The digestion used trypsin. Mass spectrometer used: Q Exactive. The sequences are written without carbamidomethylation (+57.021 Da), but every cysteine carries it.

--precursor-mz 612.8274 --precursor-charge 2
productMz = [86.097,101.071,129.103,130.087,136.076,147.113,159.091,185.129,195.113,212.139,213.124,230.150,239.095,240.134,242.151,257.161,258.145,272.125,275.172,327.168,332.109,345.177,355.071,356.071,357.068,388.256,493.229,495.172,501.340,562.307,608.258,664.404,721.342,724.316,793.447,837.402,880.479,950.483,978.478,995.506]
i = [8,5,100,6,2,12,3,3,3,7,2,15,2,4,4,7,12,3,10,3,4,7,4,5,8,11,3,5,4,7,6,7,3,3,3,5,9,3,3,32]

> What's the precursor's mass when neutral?
The m/z less the proton mass (1.00728), all multiplied by 2, is 1223.640 Da.

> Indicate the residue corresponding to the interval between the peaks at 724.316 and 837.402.
gap=113.086; residue=leucine or isoleucine (L/I); residue mass=113.084

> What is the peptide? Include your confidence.
TKDSEYLLQK
P(correct): 0.99

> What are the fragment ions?
  86.097 imm. L/I
  101.071 imm. Q
  129.103 y1-H2O
  130.087 y1-NH3
  136.076 imm. Y
  147.113 y1
  212.139 b2-H2O
  213.124 b2-NH3
  230.150 b2
  242.151 internal LQ
  257.161 y2-H2O
  258.145 y2-NH3
  272.125 b5-H2O++
  275.172 y2
  327.168 b3-H2O
  332.109 internal DSE
  345.177 b3
  388.256 y3
  493.229 internal SEYL
  495.172 internal DSEY
  501.340 y4
  562.307 y9++
  664.404 y5
  724.316 b6
  793.447 y6
  837.402 b7
  880.479 y7
  950.483 b8
  978.478 y8-NH3
  995.506 y8

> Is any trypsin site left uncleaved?
The sequence shows 1: after K2.

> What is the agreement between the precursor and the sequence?
That is an error of +0.4 ppm, since the calculated m/z is 612.8272.

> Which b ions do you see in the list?
b2, b3, b6, b7 and b8.

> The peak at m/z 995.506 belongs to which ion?
At m/z 995.506 the ion is y8, which denotes the last 8 residues (DSEYLLQK), charge 1+.